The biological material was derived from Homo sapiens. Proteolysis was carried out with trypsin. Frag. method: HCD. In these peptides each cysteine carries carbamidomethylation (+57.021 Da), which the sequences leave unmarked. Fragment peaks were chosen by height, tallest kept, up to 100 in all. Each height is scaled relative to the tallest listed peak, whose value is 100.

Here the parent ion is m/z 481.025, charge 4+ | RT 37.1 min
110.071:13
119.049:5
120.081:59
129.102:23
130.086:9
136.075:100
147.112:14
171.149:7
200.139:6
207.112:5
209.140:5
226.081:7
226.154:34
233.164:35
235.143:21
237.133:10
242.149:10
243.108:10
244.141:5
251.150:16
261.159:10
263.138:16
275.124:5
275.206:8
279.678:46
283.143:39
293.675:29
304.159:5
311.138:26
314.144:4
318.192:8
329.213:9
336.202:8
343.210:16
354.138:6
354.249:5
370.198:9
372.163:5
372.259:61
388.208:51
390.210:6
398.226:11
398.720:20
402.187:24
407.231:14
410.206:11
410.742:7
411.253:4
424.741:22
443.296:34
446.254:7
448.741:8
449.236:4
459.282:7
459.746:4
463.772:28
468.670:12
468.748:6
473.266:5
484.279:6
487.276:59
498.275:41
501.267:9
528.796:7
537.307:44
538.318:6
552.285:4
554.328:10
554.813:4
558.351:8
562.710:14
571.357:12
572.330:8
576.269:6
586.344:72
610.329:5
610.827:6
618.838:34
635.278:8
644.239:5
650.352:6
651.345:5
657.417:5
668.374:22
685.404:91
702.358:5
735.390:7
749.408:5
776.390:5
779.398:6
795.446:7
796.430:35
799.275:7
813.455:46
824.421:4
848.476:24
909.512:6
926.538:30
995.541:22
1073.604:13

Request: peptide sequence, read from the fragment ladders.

Since the precursor at m/z 481.025 has charge 4+, its neutral mass is 1920.071 Da.

y series (read from the C-terminus; start 19.018, water plus a proton):
y1 147.112: +128.094 = K
y2 275.206: +128.094 = K
y3 372.259: +97.053 = P
y4 443.296: +71.037 = A
y5 571.357: +128.061 = Q
y7 813.455: +242.098 = possibly N + Q
y8 926.538: +113.083 = L/I
y9 1073.604: +147.066 = F
Mass difference, last y ion to MH+: 847.47 = a gap, left open

b fragments, read from the N-terminus, starting with one proton (1.007):
b2 251.150: +250.143 = possibly H + L/I
b3 388.208: +137.058 = H
b4 487.276: +99.068 = V
b5 586.344: +99.068 = V
b7 848.476: +262.132 = possibly V + Y
b8 995.541: +147.065 = F

That gives <250.143>HVV<262.132>FL<242.098>QAPKK; these steps do not settle the rest. Leu and Ile weigh the same, so both are written L.

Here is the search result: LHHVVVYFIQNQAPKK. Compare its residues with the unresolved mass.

Gap 250.143 -> LH (250.143)
Gap 262.132 -> VY (262.132)
Gap 242.098 -> QN (242.102)
Calculated mass 1920.073 Da; observed 1920.071 Da.

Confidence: confident
Assignments: 147.112 -> y1 +K, 275.206 -> y2 +K, 372.259 -> y3 +P, 443.296 -> y4 +A, 571.357 -> y5 +Q, 813.455 -> y7 +QN, 407.231 -> y7(2+), 926.538 -> y8 +I, 463.772 -> y8(2+), 1073.604 -> y9 +F, 537.307 -> y9(2+), 668.374 -> y11(2+) +VY, 251.150 -> b2 +LH, 388.208 -> b3 +H, 487.276 -> b4 +V, 244.141 -> b4(2+), 586.344 -> b5 +V, 293.675 -> b5(2+), 343.210 -> b6(2+) +V, 848.476 -> b7 +Y, 424.741 -> b7(2+), 995.541 -> b8 +F, 498.275 -> b8(2+), 554.813 -> b9(2+) +I, 129.102 -> y1-18, 130.086 -> y1-17, 354.249 -> y3-18, 554.328 -> y5-17, 796.430 -> y7-17, 398.720 -> y7-17(2+), 909.512 -> y8-17, 528.796 -> y9-17(2+), 370.198 -> b3-18, 610.329 -> b10-17(2+), 459.282 -> a4, 558.351 -> a5, 209.140 -> int(HV-28), 226.154 -> int(PK), 233.164 -> int(FI-28), 235.143 -> int(VY-28), 237.133 -> int(HV), 242.149 -> int(IQ), 243.108 -> int(QN), 261.159 -> int(FI), 263.138 -> int(VY), 275.124 -> int(HH), 283.143 -> int(YF-28), 311.138 -> int(YF), 314.144 -> int(NQA), 336.202 -> int(HVV), 410.206 -> int(VYF), 110.071 -> imm(H), 120.081 -> imm(F), 136.075 -> imm(Y), 610.827 -> b10-17(2+) 13C